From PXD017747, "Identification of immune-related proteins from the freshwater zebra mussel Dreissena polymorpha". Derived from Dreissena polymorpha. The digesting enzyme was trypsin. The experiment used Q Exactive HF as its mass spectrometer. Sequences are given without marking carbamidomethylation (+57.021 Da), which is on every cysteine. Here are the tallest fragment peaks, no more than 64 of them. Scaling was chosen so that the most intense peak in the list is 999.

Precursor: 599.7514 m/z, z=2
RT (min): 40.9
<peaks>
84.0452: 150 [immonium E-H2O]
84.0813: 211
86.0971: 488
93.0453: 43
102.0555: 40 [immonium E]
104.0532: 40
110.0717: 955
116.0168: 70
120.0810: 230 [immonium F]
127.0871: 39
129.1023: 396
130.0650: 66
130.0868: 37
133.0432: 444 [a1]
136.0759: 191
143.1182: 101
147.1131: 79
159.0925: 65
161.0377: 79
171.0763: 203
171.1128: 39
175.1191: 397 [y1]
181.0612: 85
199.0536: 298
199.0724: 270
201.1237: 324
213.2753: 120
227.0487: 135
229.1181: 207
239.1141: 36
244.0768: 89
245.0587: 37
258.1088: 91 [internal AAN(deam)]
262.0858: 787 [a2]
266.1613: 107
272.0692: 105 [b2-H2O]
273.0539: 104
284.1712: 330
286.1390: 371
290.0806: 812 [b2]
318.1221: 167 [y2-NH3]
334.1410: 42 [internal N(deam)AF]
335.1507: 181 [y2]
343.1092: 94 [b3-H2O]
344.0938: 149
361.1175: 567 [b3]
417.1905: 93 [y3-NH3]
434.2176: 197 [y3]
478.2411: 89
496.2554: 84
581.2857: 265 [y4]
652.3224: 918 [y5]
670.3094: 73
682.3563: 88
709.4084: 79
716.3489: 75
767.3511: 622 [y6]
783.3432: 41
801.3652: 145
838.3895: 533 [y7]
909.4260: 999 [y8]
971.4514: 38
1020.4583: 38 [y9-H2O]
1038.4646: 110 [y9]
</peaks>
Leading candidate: CEAAN(deam)AFVCR
Assignment confidence: confident, 99%
Mods: deamidation on N5; Matched intensity: 55%; Cleavages seen: 9 of 9; Taxon: Dreissena polymorpha